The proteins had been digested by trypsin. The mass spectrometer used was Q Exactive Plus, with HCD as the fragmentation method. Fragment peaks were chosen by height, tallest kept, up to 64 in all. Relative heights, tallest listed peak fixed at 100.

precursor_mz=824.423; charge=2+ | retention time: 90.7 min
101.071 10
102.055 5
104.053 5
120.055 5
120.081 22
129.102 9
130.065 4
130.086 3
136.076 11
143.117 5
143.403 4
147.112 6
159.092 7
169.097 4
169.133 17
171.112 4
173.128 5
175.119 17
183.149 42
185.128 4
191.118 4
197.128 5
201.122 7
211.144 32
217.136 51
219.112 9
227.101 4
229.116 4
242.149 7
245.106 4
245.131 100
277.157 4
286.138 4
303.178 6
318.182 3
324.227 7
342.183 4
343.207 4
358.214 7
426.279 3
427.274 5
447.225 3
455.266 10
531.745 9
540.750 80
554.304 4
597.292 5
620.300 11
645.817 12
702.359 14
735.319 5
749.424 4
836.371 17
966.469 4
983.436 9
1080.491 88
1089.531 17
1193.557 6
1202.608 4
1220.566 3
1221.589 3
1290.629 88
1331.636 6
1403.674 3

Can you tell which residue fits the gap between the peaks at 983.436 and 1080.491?
Measured gap 97.055 versus residue mass 97.053: a match to proline (P).

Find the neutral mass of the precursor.
1646.831 Da, the result of (m/z minus 1.00728) times 2.

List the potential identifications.
LMIPLPFTDTSEQR (very strong)

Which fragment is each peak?
101.07 [imm. Q], 102.06 [imm. E], 104.05 [imm. M], 120.08 [imm. F], 175.12 [y1], 183.15 [internal IP-28], 211.14 [internal IP], 217.14 [a2], 245.13 [b2], 303.18 [y2], 324.23 [internal IPL], 342.18 [internal MIP], 358.21 [b3], 427.27 [a4], 455.27 [b4], 531.75 [y9-18^2+], 540.75 [y9^2+], 597.29 [y10^2+], 620.30 [y5], 645.82 [y11^2+], 702.36 [y12^2+], 735.32 [y6], 836.37 [y7], 983.44 [y8], 1080.49 [y9], 1290.63 [y11]